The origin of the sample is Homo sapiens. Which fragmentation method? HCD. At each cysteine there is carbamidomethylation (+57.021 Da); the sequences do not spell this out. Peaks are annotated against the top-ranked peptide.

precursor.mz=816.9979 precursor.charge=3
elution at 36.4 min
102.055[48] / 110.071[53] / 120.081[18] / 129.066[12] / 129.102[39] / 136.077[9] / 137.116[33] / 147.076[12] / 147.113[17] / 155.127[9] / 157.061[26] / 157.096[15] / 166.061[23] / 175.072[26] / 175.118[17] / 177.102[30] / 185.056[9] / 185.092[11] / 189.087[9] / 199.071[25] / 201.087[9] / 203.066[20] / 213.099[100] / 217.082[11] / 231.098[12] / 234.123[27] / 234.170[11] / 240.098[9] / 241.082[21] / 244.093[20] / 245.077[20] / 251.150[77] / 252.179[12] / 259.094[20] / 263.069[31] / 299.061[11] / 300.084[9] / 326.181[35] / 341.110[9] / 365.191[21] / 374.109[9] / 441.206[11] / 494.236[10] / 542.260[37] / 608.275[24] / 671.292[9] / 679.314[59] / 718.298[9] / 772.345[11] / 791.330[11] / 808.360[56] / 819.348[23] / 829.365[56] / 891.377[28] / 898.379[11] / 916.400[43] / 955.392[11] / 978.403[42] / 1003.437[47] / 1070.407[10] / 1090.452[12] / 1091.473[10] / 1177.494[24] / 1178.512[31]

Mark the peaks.
y2 213.10; b2 251.15; b6 679.31; b7 808.36; y8 829.37; imm H 110.07; imm E 102.06; y10 1003.44; y9 916.40; y5 542.26; y3 326.18; int M[+15.9949]D 263.07; int SS-H2O 157.06; int SS 175.07; int TD-H2O 199.07; y12 1177.49; b5 608.28; b3 365.19; int NE 244.09; int DS 203.07; int TE 231.10; y11 1090.45; int SS-CO 147.08; y9-H2O 898.38; b7-NH3 791.33; y4 441.21; b8 955.39; int TD 217.08; y7 772.35; b9 1070.41; b4 494.24; int TD-CO 189.09; y6 671.29; int AE 201.09; int DS-H2O 185.06

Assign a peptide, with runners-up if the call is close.
LHNENAEM[+15.9949]DSDSSSSGTETDLHG
Confidence: 99%

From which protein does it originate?
Ubiquitin-conjugating enzyme E2 Z (UBE2Z, Q9H832), residues 328 to 350.

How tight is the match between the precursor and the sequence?
Using the theoretical m/z of 816.9946, one obtains an error of +4.1 ppm.

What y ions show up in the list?
y2, y3, y4, y5, y6, y7, y8, y9, y10, y11 and y12.

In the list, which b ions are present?
b2, b3, b4, b5, b6, b7, b8 and b9.